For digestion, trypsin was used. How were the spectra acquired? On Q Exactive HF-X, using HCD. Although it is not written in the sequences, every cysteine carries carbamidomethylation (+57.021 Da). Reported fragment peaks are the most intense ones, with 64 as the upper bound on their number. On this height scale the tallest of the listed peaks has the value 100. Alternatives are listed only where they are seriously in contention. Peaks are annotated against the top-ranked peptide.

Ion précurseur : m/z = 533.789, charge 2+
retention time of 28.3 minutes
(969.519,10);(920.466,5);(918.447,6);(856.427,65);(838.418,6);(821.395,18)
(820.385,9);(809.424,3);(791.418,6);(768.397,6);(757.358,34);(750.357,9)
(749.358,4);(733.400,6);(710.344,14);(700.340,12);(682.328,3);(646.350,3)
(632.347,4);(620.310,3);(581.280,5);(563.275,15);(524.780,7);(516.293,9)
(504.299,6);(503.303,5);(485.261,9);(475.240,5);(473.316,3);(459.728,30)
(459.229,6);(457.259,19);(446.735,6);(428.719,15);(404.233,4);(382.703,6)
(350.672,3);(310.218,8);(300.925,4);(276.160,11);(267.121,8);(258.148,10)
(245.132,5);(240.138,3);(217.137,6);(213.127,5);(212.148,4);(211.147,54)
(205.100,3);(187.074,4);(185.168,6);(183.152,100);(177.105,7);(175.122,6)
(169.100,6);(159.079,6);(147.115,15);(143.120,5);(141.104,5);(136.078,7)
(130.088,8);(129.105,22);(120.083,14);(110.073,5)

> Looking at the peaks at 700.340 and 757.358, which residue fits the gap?
gap=57.018; residue=glycine (G); residue mass=57.021

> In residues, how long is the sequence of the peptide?
The peptide has 10 residues.

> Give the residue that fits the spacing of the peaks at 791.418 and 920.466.
The match is glutamate (E): gap 129.048, residue mass 129.043.

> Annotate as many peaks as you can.
y1 = 147.115; y2 = 276.160; y5 = 563.275; y6 = 700.340; y6++ = 350.672; y7 = 757.358; y8 = 856.427; y8++ = 428.719; y9 = 969.519; y9++ = 485.261; b2 = 211.147; b3 = 310.218; b5 = 504.299; b8 = 791.418; b9 = 920.466; y1-H2O = 129.105; y1-NH3 = 130.088; y2-H2O = 258.148; y6-H2O = 682.328; y8-H2O = 838.418; a2 = 183.152; p-H2O++ = 524.780; GT internal = 159.079; imm(H) = 110.073

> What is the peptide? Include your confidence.
PIVGHGTEEK
Probability correct: 0.99

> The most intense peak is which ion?
m/z 183.152 represents a2, namely the first 2 residues (PI), charge 1+, minus CO.

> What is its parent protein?
Putative teichoic acid-peptidoglycan tethering enzyme with transcription regulator domain (BTBSAS_60086, A0A2X0QNQ0, Brochothrix thermosphacta), residues 116 to 125; the same sequence is also encoded elsewhere (other genes: 1).